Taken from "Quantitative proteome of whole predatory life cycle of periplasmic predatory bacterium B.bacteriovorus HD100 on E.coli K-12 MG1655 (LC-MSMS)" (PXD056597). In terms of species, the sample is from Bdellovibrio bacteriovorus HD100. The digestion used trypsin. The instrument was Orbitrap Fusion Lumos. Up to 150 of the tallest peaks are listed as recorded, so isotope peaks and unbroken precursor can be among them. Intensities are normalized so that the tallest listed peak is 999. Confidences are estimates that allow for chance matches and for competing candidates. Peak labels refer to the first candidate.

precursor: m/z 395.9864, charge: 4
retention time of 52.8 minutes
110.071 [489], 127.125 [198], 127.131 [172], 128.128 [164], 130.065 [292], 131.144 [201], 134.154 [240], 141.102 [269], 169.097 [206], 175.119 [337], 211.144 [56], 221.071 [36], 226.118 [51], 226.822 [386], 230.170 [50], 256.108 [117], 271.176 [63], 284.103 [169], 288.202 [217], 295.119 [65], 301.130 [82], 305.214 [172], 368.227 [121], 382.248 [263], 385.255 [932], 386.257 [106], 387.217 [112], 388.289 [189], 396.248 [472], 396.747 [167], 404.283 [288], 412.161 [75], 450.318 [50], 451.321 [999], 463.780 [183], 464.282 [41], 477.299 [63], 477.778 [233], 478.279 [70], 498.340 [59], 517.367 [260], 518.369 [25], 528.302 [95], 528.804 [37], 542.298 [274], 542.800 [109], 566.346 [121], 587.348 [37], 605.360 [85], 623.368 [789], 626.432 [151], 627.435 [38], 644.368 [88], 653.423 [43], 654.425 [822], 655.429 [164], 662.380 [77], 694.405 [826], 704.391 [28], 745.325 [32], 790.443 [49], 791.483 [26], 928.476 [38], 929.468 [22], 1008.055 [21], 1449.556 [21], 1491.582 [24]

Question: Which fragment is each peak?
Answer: 175.119 (y1), 288.202 (y2), 385.255 (y3), 498.340 (y4), 790.443 (y6), 404.283 (b1), 517.367 (b2), 654.425 (b3), 791.483 (b4), 477.778 (b5 2+), 542.298 (b6 2+), 271.176 (y2-NH3), 368.227 (y3-NH3), 626.432 (a3), 211.144 (int(IP)), 301.130 (int(HY)), 110.071 (H immonium), 305.214 (intact tag), 127.125 (tag reporter), 127.131 (tag reporter), 128.128 (tag reporter), 131.144 (tag reporter), 134.154 (tag reporter), 386.257 (y3 isotope), 478.279 (b5 2+ isotope), 518.369 (b2 isotope), 542.800 (b6 2+ isotope), 627.435 (a3 isotope), 655.429 (b3 isotope)

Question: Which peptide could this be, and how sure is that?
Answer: [TMTpro]-VIHHYEIPLR
Match probability: 99%

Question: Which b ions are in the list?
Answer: b1, b2, b3, b4, b5 and b6.